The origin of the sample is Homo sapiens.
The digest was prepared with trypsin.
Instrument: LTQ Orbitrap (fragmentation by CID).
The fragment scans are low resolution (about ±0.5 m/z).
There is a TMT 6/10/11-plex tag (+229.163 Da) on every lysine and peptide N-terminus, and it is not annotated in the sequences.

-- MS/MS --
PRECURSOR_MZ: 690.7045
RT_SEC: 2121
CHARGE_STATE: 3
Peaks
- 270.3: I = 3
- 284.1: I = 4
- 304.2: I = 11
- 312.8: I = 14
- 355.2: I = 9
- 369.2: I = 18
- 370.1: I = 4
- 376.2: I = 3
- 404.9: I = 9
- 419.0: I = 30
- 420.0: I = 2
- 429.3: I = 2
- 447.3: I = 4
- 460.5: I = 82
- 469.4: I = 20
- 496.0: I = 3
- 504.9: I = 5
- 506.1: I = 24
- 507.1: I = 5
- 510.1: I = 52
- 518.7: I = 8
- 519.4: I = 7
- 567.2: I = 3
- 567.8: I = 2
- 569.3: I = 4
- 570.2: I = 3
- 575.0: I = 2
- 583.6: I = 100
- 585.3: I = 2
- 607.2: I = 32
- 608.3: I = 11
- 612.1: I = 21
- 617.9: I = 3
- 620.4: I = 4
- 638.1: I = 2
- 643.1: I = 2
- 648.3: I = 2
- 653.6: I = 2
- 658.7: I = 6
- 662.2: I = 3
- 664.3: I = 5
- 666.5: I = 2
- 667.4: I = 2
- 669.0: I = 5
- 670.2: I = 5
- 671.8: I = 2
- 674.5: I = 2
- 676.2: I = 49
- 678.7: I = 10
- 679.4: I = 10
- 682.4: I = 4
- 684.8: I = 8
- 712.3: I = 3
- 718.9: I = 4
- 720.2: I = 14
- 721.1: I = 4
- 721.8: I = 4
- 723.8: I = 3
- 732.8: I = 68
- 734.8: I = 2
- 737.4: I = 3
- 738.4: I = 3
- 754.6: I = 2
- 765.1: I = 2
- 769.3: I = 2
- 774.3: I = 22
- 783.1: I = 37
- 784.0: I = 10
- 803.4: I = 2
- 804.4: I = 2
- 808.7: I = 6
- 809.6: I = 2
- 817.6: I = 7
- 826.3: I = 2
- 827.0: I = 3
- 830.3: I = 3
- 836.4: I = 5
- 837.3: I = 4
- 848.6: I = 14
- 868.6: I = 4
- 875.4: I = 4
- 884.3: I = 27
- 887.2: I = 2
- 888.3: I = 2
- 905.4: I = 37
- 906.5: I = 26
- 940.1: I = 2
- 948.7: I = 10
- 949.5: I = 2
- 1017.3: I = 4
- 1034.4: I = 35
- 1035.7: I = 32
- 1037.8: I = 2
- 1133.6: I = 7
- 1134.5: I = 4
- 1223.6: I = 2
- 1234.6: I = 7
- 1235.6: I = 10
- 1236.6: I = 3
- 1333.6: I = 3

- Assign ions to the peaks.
  506.1,y4
607.2,y5 +T
720.2,y6 +L
905.4,y8 +GQ
1034.4,y9 +E
1133.6,y10 +V
1234.6,y11 +T
617.9,y11^2
1333.6,y12 +V
284.1,b3^2 +VTH
312.8,b4^2 +G
737.4,b5 +L
369.2,b5^2
836.4,b6 +V
469.4,b7^2 +T
518.7,b8^2 +V
583.6,b9^2 +E
612.1,b10^2 +G
676.2,b11^2 +Q
732.8,b12^2 +L
783.1,b13^2 +T
884.3,b15^2 +SD
948.7,b16^2 +E
304.2,y2 or y5^2
419.0,y3 or b6^2
684.8,p-H2O^3
507.1,y4 isotope
608.3,y5 isotope
721.1,y6 isotope
906.5,y8 isotope
1134.5,y10 isotope

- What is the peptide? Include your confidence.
  1. VTHGLVTVEGQLTSDER (confidence 0.99)

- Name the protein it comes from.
  Centriolar coiled-coil protein of 110 kDa (CCP110, O43303), residues 473 to 489.

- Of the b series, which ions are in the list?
  b3, b4, b5, b6, b7, b8, b9, b10, b11, b12, b13, b15 and b16.

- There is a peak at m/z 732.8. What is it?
  m/z 732.8 is labelled b12^2, which refers to the first 12 residues (VTHGLVTVEGQL), charge 2+.